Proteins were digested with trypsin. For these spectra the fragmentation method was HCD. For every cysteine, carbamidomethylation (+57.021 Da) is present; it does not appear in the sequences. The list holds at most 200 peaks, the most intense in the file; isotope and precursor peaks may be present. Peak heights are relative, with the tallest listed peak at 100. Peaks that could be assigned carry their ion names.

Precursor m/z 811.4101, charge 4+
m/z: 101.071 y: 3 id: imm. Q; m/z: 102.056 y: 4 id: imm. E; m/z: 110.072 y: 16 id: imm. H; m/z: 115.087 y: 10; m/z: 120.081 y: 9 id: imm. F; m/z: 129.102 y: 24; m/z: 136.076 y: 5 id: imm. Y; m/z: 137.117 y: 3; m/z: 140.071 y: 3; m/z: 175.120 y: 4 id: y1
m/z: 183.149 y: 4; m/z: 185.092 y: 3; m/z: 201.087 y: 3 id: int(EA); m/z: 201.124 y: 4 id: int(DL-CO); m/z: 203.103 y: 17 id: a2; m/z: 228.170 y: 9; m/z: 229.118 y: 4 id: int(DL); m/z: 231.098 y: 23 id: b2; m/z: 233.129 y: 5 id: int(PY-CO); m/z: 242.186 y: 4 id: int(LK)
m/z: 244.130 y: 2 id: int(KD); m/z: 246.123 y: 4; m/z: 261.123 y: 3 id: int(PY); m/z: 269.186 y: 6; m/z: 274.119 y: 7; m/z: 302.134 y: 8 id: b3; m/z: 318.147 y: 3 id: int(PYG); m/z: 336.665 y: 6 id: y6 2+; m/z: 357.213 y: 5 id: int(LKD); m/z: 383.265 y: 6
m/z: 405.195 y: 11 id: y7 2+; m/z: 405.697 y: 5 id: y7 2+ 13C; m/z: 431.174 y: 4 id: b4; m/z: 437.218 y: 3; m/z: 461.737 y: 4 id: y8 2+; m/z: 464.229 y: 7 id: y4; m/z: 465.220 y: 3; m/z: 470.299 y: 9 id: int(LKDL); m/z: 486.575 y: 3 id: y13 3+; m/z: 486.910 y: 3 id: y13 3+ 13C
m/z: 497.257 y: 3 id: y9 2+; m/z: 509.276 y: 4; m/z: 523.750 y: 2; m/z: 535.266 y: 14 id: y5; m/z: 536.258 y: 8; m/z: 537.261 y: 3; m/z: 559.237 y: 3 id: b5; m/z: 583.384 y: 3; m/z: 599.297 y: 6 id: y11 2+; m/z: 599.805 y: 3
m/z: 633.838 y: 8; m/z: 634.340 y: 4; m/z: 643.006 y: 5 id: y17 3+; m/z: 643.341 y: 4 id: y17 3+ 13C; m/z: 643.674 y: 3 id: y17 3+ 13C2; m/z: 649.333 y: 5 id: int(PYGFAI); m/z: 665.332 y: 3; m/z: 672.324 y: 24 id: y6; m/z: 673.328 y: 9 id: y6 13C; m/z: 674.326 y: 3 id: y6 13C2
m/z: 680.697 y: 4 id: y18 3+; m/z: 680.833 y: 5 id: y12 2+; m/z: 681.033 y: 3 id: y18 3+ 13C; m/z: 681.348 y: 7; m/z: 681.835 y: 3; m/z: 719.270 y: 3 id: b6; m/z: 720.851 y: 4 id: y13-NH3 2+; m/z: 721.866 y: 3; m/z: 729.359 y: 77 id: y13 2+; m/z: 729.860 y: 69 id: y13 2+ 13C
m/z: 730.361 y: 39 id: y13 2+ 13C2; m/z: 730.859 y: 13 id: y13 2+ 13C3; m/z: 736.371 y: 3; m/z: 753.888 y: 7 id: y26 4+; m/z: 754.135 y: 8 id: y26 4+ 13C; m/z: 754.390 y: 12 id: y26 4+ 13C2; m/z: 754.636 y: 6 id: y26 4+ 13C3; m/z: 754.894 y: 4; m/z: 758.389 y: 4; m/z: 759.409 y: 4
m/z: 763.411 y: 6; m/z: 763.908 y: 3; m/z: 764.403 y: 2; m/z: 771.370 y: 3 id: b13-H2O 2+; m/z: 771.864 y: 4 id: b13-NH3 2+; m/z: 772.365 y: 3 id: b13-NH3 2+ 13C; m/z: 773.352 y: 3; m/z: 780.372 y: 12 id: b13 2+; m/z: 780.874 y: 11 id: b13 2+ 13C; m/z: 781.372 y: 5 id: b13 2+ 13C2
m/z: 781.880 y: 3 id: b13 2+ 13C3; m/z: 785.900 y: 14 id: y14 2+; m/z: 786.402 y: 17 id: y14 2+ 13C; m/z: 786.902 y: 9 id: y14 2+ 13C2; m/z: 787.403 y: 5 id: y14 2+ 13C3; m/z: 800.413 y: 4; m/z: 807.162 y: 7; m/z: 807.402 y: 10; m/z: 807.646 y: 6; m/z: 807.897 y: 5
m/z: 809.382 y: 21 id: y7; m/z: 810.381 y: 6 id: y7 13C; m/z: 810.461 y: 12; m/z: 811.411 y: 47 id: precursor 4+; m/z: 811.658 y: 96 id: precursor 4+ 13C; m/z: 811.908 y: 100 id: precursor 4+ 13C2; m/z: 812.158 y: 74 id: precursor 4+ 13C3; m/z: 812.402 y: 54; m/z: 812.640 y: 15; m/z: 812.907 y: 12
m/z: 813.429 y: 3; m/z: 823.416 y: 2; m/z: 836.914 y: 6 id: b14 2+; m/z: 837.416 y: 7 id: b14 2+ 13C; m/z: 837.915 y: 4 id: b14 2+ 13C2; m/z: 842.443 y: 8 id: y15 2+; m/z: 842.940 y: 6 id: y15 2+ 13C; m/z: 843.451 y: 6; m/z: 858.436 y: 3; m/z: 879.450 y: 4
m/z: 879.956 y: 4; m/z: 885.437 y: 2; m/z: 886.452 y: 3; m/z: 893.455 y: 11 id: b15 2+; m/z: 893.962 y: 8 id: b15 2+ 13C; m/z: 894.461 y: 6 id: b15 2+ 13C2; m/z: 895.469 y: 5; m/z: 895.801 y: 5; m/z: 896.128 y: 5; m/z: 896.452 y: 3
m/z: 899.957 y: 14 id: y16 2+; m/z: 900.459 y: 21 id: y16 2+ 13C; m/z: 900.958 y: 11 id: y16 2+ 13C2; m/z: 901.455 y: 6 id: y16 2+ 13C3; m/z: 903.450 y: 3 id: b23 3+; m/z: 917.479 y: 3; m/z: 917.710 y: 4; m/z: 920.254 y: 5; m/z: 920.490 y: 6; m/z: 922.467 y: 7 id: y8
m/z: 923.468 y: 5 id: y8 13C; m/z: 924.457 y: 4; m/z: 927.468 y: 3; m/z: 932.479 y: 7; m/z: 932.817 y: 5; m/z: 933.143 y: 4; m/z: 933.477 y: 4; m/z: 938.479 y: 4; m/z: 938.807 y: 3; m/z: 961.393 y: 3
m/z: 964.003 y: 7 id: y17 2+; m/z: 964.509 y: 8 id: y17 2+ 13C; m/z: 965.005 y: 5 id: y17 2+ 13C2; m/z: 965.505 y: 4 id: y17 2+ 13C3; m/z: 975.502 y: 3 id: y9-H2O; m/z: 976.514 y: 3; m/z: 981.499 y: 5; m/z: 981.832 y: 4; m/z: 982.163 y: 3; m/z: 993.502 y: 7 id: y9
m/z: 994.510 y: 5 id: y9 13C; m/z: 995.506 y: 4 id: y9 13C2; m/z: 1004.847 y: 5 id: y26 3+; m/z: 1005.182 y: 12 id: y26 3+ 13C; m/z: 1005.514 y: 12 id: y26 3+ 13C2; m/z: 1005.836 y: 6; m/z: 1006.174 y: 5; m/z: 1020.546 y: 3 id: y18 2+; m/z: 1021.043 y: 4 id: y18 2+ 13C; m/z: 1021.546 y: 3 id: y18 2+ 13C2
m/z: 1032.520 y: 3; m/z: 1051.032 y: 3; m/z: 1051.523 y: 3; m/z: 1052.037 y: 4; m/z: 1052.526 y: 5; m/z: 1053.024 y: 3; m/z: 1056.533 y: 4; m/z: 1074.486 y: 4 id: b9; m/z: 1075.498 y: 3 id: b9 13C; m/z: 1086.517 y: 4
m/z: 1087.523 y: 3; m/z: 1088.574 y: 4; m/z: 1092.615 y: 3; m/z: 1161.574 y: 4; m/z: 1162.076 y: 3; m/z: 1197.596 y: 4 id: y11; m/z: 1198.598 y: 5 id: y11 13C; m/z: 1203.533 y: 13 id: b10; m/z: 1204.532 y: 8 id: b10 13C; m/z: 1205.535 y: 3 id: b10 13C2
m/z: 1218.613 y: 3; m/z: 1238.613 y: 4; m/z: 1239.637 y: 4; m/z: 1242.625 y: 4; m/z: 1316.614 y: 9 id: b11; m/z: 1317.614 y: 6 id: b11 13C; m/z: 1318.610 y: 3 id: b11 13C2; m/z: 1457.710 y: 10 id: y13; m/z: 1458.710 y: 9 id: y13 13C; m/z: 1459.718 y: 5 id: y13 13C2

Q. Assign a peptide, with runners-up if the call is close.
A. {"TEAEQCKNLELKDLLPYGFAIHHAGMTR": "high"}